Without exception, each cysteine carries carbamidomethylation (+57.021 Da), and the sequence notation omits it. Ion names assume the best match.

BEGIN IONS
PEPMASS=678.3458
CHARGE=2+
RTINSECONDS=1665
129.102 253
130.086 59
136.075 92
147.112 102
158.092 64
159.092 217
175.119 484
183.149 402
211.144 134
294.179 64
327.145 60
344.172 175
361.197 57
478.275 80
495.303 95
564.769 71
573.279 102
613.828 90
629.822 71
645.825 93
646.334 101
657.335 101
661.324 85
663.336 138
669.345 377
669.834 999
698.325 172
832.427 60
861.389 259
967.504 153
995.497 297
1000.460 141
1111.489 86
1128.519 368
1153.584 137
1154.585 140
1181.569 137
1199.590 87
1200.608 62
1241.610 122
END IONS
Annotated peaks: 175.119 (y1 +R); 361.197 (y2 +W); 698.325 (y5 +SSY); 861.389 (y6 +Y); 573.279 (y8^2 +QR); 629.822 (y9^2 +I); 211.144 (b2 +PI); 495.303 (b4 +QR); 832.427 (b7 +YSS); 995.497 (b8 +Y); 1181.569 (b9 +W); 158.092 (y1-NH3); 344.172 (y2-NH3); 1000.460 (y7-NH3); 1128.519 (y8-NH3); 564.769 (y8-NH3^2); 1241.610 (y9-NH3); 478.275 (b4-NH3); 183.149 (a2); 967.504 (a8); 1153.584 (a9); 669.345 (parent-H2O^2); 669.834 (parent-NH3^2); 136.075 (imm Y); 159.092 (imm W); 1154.585 (a9 iso1)
Likeliest peptide: PIQRYSSYWR
How sure: confident
Mods: none
Error: -0.9 ppm
Intensity explained: 80%
Neutral mass: 1354.677 Da

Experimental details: Conditions of this sample: run type: standard. The peptide ions were fragmented by HCD. These are synthetic peptides, not a digest.